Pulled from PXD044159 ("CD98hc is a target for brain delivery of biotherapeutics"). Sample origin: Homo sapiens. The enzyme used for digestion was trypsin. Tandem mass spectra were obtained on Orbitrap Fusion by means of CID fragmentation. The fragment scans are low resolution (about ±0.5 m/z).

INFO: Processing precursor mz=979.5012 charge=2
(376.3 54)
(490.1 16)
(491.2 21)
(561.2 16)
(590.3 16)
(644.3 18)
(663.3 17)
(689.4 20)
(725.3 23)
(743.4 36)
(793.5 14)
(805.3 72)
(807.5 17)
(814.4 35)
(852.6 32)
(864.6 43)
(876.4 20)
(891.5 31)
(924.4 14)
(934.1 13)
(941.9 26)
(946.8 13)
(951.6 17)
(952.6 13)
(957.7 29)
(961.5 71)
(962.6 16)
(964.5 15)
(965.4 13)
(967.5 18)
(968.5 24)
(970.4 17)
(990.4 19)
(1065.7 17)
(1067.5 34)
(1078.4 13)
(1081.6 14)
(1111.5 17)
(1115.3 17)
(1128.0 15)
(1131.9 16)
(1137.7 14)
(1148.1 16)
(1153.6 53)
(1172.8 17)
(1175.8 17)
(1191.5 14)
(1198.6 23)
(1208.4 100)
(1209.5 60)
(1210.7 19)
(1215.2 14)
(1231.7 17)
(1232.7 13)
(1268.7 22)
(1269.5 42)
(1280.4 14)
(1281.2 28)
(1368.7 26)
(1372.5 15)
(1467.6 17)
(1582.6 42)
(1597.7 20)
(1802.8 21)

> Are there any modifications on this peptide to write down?
Yes, the peptide has a TMT 6/10/11-plex tag on the N-terminus and a TMT 6/10/11-plex tag on K13.

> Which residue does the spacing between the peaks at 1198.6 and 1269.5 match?
The gap amounts to 70.9; the matching residue is alanine (A) at residue mass 71.0.

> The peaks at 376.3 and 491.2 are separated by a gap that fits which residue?
The gap amounts to 114.9; the matching residue is aspartate (D) at residue mass 115.0.

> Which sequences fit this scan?
(+229.16)-MEAEDYVMAVVDK(+229.16)
Confidence: almost certain, 99%

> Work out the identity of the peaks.
y(1) = 376.3, y(2) = 491.2, y(3) = 590.3, y(4) = 689.4, y(6) = 891.5, y(7) = 990.4, y(8) = 1153.6, y(9) = 1268.7, y(12) = 1597.7, b(2) = 490.1, b(3) = 561.2, b(5) = 805.3, b(6) = 968.5, b(7) = 1067.5, b(8) = 1198.6, b(9) = 1269.5, b(10) = 1368.7, b(11) = 1467.6, b(12) = 1582.6, y(5)-NH3 = 743.4, prec-H2O^2+ = 970.4

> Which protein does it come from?
Microtubule-associated protein 1B (MAP1B, P46821), residues 1039 to 1051.